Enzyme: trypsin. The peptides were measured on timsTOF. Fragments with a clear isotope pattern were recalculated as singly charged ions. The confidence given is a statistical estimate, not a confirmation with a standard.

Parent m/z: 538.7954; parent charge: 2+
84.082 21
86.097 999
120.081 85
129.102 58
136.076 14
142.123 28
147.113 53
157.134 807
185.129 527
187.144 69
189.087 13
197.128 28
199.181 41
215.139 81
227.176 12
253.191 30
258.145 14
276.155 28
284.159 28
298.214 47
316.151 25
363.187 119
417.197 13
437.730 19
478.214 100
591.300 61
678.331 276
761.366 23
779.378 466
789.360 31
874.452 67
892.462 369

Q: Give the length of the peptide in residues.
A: The peptide is 10 residues long.

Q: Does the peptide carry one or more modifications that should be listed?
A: No reportable modification.

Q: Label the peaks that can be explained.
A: y1 +K 147.113 | y2 +E 276.155 | y3 +S 363.187 | y4 +D 478.214 | y5 +I 591.300 | y6 +S 678.331 | y7 +T 779.378 | y8 +L 892.462 | b2 +AL 185.129 | b3 +L 298.214 | y1-H2O 129.102 | y2-H2O 258.145 | y7-H2O 761.366 | y8-H2O 874.452 | y8-H2O²⁺ 437.730 | a2 157.134 | internal-LT-CO 187.144 | internal-TS 189.087 | internal-LT-H2O 197.128 | internal-LL-CO 199.181 | internal-LT 215.139 | internal-LL 227.176 | internal-SID 316.151 | internal-TSID 417.197 | imm K-NH3 84.082 | imm L/I 86.097

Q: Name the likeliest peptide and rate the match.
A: ALLTSIDSEK
Probability: 0.99
Could also be: none found

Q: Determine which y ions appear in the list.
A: y1, y2, y3, y4, y5, y6, y7 and y8.